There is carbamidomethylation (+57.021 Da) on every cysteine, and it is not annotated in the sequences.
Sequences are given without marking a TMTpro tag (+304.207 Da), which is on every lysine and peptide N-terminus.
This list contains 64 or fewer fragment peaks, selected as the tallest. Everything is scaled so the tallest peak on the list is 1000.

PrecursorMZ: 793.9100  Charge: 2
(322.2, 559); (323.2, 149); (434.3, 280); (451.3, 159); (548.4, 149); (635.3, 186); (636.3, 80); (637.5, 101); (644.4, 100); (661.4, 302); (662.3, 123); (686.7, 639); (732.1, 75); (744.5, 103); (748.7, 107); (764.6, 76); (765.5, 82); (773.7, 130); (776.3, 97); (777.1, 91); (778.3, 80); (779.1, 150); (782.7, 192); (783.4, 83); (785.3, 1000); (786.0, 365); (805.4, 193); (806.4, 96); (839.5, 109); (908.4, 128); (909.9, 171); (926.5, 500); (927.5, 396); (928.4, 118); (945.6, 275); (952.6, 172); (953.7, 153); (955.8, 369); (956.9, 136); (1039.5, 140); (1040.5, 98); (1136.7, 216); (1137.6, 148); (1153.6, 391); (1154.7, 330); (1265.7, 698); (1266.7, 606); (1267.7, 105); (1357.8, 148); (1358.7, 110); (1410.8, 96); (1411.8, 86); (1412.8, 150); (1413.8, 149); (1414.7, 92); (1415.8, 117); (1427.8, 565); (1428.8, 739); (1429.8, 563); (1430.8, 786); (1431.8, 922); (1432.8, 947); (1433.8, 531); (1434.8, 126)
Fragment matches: {"322.2": "y2", "451.3": "y3", "661.4": "y5", "805.4": "y7", "952.6": "y8", "1039.5": "y9", "1153.6": "y10", "434.3": "b1", "548.4": "b2", "635.3": "b3", "839.5": "b5", "926.5": "b6", "1136.7": "b8", "1265.7": "b9", "1412.8": "b10", "644.4": "y5-NH3", "764.6": "b4-H2O", "765.5": "b4-NH3", "785.3": "parent-H2O(2+)", "636.3": "b3 isotope", "662.3": "y5 isotope", "806.4": "y7 isotope", "1040.5": "y9 isotope", "1137.6": "b8 isotope", "1154.7": "y10 isotope", "1266.7": "b9 isotope", "1413.8": "b10 isotope"}
Sequence: ENSFGSPLEFR
Assignment confidence: confident
PTMs: only the fixed ones
Monoisotopic mass: 1585.8061 Da
Mass error: -0.4 ppm
Explained intensity: 41%
Bond coverage: 9 of 10
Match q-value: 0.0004
Species: Homo sapiens
Precursor neutral mass: 1585.805 Da
Order not shown by the fragments: P7-L8

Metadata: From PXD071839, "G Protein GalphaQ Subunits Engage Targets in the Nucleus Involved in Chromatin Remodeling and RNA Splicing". Organism: Homo sapiens. Sample conditions: strain: HEK293A; material: cells; extract: streptavidin pulldown of biotinylated proteins; multiplexed conditions: Galphaq(Q209L)-TurboID, Galphaq(wild type)-TurboID, TurboID-CaaX control. Protease: trypsin. Acquired on Orbitrap Fusion with CID. Fragment m/z values are accurate only to about 0.5.